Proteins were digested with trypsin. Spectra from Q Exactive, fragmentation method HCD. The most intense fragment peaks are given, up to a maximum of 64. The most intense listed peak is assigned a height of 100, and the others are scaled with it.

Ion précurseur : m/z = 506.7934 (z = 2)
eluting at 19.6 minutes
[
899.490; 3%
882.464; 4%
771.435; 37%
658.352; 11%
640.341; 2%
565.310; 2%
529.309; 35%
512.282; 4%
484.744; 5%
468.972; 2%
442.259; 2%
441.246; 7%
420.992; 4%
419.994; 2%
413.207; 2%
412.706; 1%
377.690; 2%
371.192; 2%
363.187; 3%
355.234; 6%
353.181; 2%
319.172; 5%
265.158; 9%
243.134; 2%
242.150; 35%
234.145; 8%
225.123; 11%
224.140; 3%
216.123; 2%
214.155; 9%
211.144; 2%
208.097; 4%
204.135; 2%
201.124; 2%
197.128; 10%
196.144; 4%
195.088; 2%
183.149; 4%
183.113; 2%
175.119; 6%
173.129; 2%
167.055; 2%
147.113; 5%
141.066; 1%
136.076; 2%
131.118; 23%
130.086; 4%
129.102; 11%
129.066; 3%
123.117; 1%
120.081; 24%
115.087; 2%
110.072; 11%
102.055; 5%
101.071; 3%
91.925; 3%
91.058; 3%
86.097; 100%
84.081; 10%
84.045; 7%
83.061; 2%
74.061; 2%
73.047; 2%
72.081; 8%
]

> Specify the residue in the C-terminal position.
Arginine, R.

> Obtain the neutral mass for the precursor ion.
Neutral mass = 2 × (m/z − 1.00728) = 1011.572 Da.

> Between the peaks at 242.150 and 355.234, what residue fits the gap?
Measured gap 113.084 versus residue mass 113.084: a match to leucine or isoleucine (L/I).

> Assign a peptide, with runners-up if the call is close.
IQLEPIGSR (99%)

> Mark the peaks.
84.05: immonium E-H2O; 86.10: immonium L/I; 101.07: immonium Q; 102.06: immonium E; 175.12: y1+; 183.15: PI-CO internal; 211.14: PI internal; 214.16: a2+; 224.14: b2-H2O+; 225.12: b2-NH3+; 242.15: b2+; 243.13: LE internal; 265.16: y5++; 319.17: y3+; 353.18: QLE-H2O internal; 355.23: b3+; 371.19: QLE internal; 441.25: y8-H2O++; 512.28: y5-NH3+; 529.31: y5+; 640.34: y6-H2O+; 658.35: y6+; 771.44: y7+; 882.46: y8-NH3+; 899.49: y8+